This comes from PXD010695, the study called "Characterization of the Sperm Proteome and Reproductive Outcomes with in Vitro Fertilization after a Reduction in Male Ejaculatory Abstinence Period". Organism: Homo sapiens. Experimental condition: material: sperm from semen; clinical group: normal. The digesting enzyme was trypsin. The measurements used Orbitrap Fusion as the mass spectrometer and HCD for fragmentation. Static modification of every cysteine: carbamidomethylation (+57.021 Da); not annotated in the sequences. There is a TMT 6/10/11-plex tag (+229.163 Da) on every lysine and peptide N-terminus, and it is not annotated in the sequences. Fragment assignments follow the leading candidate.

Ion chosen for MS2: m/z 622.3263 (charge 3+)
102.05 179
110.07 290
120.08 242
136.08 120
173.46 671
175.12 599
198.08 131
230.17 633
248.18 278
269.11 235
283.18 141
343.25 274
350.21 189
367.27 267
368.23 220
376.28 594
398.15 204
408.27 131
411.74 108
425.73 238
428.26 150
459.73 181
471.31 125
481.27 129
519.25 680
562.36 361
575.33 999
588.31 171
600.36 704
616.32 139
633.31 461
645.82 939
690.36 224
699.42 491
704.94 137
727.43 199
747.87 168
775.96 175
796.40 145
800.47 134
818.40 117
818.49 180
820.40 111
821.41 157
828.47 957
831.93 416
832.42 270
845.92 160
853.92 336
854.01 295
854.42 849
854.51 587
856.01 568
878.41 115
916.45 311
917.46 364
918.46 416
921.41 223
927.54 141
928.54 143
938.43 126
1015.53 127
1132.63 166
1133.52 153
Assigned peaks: none
Hits: no peptide assigned
Neutral mass: 1863.957 Da